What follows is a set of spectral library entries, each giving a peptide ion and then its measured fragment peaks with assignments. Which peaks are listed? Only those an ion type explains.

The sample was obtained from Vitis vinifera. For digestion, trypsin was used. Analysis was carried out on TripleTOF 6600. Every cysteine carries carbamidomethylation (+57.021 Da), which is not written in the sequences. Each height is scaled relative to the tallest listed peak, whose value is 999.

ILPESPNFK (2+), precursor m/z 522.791
120.080	43	F immonium
129.099	30	y1-H2O
130.085	16	y1-NH3
147.111	44	y1
199.106	118	internal-PE-CO
199.180	423	a2
200.186	56	a2 isotope
212.102	25	internal-PN
227.102	105	internal-PE
227.177	164	b2
276.169	11	y2-H2O
294.180	18	y2
299.133	14	internal-SPN
314.136	39	internal-PES
359.170	30	internal-PNF
391.193	11	y3-NH3
400.704	47	y7-H2O^2+
401.195	11	y7-NH3^2+
408.213	11	y3
409.706	999	y7^2+
446.198	11	internal-SPNF
466.260	14	y8^2+
488.256	23	y4-NH3
505.275	179	y4
525.234	38	internal-PESPN
574.293	19	y5-H2O
575.284	14	y5-NH3
592.307	202	y5
672.301	36	internal-PESPNF
673.316	24	internal-PESPNF isotope
703.347	11	y6-H2O
721.358	155	y6
801.373	14	y7-NH3
818.403	619	y7
819.418	237	y7 isotope
P(correct): 99%

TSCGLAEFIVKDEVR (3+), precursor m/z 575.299
120.078	250	F immonium
133.044	446	C(cam) immonium
161.090	999	a2
189.088	446	b2
403.223	339	y3
518.275	446	y4
603.327	446	y10^2+
603.810	232	b11^2+
646.356	678	y5
745.426	339	y6
1005.566	232	y8
1205.636	232	y10
1206.652	232	b11
P(correct): 99%

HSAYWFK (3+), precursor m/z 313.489
120.081	90	F immonium
129.102	118	y1-H2O
130.090	62	y1-NH3
136.076	999	Y immonium
147.114	62	y1
159.093	426	W immonium
160.099	90	W immonium isotope
225.099	90	b2
230.108	62	b4^2+
232.123	167	y3-NH3^2+
240.634	118	y3^2+
294.183	585	y2
295.182	118	y2 isotope
296.134	585	b3
297.143	118	b3 isotope
323.134	33	b5^2+
401.197	33	y6^2+
431.200	118	a4
459.200	451	b4
480.261	791	y3
P(correct): 99%

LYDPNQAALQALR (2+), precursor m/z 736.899
136.077	262	Y immonium
175.114	135	y1
212.102	262	internal-PN
249.157	999	a2
277.151	71	b2
288.197	71	y2
340.157	198	internal-PNQ
392.192	135	b3
487.301	198	y4
532.803	135	y10-NH3^2+
533.301	135	y10-NH3^2+ isotope
541.317	262	y10^2+
603.280	135	b5
671.415	341	y6
742.452	864	y7
870.513	587	y8
967.532	198	y9-NH3
984.545	198	y9
1081.607	888	y10
1196.657	349	y11
P(correct): 99%